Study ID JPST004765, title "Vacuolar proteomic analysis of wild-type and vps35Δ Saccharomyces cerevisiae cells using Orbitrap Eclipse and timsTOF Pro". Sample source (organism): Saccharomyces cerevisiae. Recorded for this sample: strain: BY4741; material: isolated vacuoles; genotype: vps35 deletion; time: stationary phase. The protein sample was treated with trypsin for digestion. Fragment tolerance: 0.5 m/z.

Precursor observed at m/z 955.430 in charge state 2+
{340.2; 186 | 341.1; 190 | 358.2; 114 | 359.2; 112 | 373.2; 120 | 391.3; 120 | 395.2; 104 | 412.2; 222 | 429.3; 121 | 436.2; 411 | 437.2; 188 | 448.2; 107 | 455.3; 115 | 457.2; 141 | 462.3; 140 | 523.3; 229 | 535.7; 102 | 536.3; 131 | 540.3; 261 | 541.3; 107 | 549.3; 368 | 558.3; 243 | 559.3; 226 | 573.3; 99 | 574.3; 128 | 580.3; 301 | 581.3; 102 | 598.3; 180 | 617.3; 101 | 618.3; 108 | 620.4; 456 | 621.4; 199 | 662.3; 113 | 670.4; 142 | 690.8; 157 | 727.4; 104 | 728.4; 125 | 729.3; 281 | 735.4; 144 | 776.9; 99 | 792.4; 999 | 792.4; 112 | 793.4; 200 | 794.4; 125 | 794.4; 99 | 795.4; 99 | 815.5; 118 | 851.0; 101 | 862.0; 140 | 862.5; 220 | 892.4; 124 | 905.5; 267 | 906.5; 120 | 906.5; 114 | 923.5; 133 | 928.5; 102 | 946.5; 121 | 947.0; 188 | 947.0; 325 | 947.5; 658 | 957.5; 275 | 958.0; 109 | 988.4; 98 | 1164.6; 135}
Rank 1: QNDVTGMC(cam)VIGDALNM(ox)R
Probability correct: 0.99
Modified residues: carbamidomethylation on C8 and oxidation on M16
Explained intensity: 44%
Bond coverage: 10 of 16
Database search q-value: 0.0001
Protein: Squalene epoxidase ERG1 (ERG1, P32476)
Stretches of unproven order: Q1-D3, G6-M7, C8-V9, N15-R17
Explained peaks: 340.2 b3-H2O, 341.1 b3-NH3, 358.2 b3, 429.3 a4, 436.2 y3, 457.2 b4, 540.3 b5-H2O, 549.3 y4, 558.3 b5, 598.3 b6-NH3, 620.4 y5, 621.4 y5 13C, 727.4 y13 2+, 728.4 b7-H2O, 729.3 b7-NH3, 735.4 y6, 776.9 y14 2+, 792.4 y7, 905.5 y8, 946.5 precursor-H2O 2+, 988.4 b9-NH3, 1164.6 y10